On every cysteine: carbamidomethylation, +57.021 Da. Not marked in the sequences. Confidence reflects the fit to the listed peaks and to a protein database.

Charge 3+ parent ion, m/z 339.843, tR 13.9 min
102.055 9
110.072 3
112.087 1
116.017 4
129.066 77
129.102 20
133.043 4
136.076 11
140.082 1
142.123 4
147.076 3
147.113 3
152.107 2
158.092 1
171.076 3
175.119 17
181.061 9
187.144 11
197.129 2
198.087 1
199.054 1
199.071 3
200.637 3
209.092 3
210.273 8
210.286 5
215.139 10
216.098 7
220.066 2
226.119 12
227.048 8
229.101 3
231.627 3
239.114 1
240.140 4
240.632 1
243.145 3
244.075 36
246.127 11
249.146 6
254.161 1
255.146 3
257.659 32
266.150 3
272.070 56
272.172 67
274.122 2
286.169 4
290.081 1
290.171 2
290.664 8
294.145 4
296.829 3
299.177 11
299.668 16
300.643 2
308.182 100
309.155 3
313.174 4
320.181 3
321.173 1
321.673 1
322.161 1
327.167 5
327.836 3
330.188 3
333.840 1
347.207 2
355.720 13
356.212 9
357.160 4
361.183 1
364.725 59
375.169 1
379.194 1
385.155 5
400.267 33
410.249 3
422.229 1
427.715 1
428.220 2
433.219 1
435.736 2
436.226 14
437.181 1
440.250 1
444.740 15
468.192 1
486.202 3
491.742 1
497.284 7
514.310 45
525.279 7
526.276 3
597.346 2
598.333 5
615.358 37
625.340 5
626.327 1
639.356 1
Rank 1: ECLTNKPR (confident, 99%)
Modified residues: only the fixed ones
Formula: C41H72N14O14S
Calculated mass: 1016.5073 Da
Matched intensity: 67%
Protein's organism: Homo sapiens
Precursor neutral mass: 1016.507 Da
Peak assignments: y5^2 (308.182), y2 (272.172), y6^2 (364.725), b2-H2O (272.070), y4 (514.310), y5 (615.358), y3 (400.267), y4^2 (257.659), y1 (175.119), y5-NH3^2 (299.668), y7^2 (444.740), y7-NH3^2 (436.226), y6-H2O^2 (355.720), internal LT-CO (187.144), internal CL-CO (246.127), y5-H2O^2 (299.177), internal LT (215.139), a1 (102.055), y6-NH3^2 (356.212), y4-NH3 (497.284), internal TN (216.098), y4-NH3^2 (249.146), b3-H2O (385.155), y5-NH3 (598.333), Imm-C(cam) (133.043), internal NK (243.145), y7^3 (296.829), y2-NH3 (255.146), b4-H2O (486.202), y3^2 (200.637), y5-H2O (597.346), internal CL (274.122), internal LT-H2O (197.129), y7-H2O^2 (435.736), b2 (290.081), a3 (375.169), precursor-H2O^3 (333.840), Imm-R-NH3 (112.087), internal TN-H2O (198.087), y1-NH3 (158.092), y2-H2O (254.161)

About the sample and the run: This one is from Homo sapiens. The protein sample was treated with trypsin for digestion. MS/MS fragmentation: HCD.